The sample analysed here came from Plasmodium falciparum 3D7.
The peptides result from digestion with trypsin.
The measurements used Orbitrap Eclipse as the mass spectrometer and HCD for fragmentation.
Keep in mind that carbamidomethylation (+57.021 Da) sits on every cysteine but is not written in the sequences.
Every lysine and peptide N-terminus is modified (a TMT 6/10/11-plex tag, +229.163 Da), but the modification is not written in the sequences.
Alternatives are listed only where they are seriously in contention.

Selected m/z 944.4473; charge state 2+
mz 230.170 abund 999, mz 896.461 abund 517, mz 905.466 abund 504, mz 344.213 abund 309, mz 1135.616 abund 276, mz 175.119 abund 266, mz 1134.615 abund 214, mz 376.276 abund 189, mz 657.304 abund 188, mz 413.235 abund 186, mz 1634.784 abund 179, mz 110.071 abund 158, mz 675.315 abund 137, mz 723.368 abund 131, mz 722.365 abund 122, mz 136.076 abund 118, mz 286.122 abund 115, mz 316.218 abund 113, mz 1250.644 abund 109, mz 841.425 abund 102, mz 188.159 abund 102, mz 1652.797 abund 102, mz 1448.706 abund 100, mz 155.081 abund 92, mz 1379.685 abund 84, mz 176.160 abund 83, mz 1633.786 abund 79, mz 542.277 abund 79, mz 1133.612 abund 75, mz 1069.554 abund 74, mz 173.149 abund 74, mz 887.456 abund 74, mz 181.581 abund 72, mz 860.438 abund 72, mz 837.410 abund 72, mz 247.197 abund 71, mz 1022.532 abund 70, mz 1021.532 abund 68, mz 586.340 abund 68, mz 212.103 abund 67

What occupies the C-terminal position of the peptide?
Arginine (R).

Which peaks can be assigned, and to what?
| m/z | ion |
|---|---|
| 175.119 | y1 +R |
| 722.365 | y6 |
| 1133.612 | y10 |
| 344.213 | b1 +N |
| 413.235 | b2-H3PO4 |
| 542.277 | b3-H3PO4 |
| 657.304 | b4-H3PO4 |
| 841.425 | b6-H3PO4 |
| 316.218 | a1 |
| 286.122 | internal PGM |
| 136.076 | Y immonium |
| 230.170 | whole tag |

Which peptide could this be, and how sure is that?
NS(+79.97)EDLAINPGMYVR
Assignment confidence: 99%